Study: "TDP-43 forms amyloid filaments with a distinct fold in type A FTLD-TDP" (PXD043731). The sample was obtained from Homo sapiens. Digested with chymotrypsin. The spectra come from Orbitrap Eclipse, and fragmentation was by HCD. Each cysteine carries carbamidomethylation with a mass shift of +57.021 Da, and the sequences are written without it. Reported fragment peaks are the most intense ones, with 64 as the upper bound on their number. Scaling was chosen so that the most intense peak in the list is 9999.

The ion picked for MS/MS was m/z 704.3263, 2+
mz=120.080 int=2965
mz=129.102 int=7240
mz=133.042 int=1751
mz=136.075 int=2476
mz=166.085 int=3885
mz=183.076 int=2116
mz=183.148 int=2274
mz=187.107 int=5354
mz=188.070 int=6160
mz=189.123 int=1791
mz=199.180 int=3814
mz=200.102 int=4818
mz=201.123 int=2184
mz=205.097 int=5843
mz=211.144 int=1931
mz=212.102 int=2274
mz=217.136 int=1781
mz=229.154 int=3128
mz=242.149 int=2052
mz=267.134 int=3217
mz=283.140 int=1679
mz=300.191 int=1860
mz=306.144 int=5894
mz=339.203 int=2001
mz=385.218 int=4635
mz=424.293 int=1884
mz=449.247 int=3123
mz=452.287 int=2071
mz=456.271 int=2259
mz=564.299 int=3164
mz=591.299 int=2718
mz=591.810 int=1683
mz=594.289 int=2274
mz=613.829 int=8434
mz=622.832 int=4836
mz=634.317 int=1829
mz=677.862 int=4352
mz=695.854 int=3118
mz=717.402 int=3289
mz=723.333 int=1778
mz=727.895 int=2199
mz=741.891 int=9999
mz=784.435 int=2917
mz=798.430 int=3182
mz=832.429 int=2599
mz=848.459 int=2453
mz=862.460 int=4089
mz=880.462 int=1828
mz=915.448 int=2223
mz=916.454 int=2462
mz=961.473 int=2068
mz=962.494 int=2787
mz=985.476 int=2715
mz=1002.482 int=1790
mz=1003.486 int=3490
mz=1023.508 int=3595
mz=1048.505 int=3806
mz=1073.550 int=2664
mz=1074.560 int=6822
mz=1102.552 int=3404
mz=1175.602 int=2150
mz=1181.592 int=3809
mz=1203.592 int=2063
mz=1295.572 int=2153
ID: KVSDGFYGTGETF
Confidence: 0.90
Formula: C64H90N14O22 | Monoisotopic mass: 1406.6354 Da | Bond coverage: 3 of 12 | Protein match: Oxidation resistance protein 1 (OXR1, Q8N573) | Organism: Homo sapiens | Residues whose order the peaks leave open: K1-F6, Y7-E11
Interpreted peaks:
mz=120.080 int=2965 immonium F
mz=129.102 int=7240 n/a
mz=133.042 int=1751 n/a
mz=136.075 int=2476 immonium Y
mz=166.085 int=3885 y1
mz=183.076 int=2116 n/a
mz=183.148 int=2274 n/a
mz=187.107 int=5354 n/a
mz=188.070 int=6160 n/a
mz=189.123 int=1791 n/a
mz=199.180 int=3814 n/a
mz=200.102 int=4818 n/a
mz=201.123 int=2184 n/a
mz=205.097 int=5843 n/a
mz=211.144 int=1931 b2-NH3
mz=212.102 int=2274 n/a
mz=217.136 int=1781 n/a
mz=229.154 int=3128 n/a
mz=242.149 int=2052 n/a
mz=267.134 int=3217 y2
mz=283.140 int=1679 n/a
mz=300.191 int=1860 n/a
mz=306.144 int=5894 n/a
mz=339.203 int=2001 n/a
mz=385.218 int=4635 n/a
mz=424.293 int=1884 n/a
mz=449.247 int=3123 n/a
mz=452.287 int=2071 n/a
mz=456.271 int=2259 n/a
mz=564.299 int=3164 n/a
mz=591.299 int=2718 n/a
mz=591.810 int=1683 n/a
mz=594.289 int=2274 n/a
mz=613.829 int=8434 n/a
mz=622.832 int=4836 n/a
mz=634.317 int=1829 b6
mz=677.862 int=4352 n/a
mz=695.854 int=3118 n/a
mz=717.402 int=3289 n/a
mz=723.333 int=1778 n/a
mz=727.895 int=2199 n/a
mz=741.891 int=9999 n/a
mz=784.435 int=2917 n/a
mz=798.430 int=3182 n/a
mz=832.429 int=2599 n/a
mz=848.459 int=2453 n/a
mz=862.460 int=4089 n/a
mz=880.462 int=1828 n/a
mz=915.448 int=2223 n/a
mz=916.454 int=2462 n/a
mz=961.473 int=2068 n/a
mz=962.494 int=2787 n/a
mz=985.476 int=2715 n/a
mz=1002.482 int=1790 n/a
mz=1003.486 int=3490 n/a
mz=1023.508 int=3595 n/a
mz=1048.505 int=3806 n/a
mz=1073.550 int=2664 n/a
mz=1074.560 int=6822 n/a
mz=1102.552 int=3404 n/a
mz=1175.602 int=2150 n/a
mz=1181.592 int=3809 n/a
mz=1203.592 int=2063 n/a
mz=1295.572 int=2153 n/a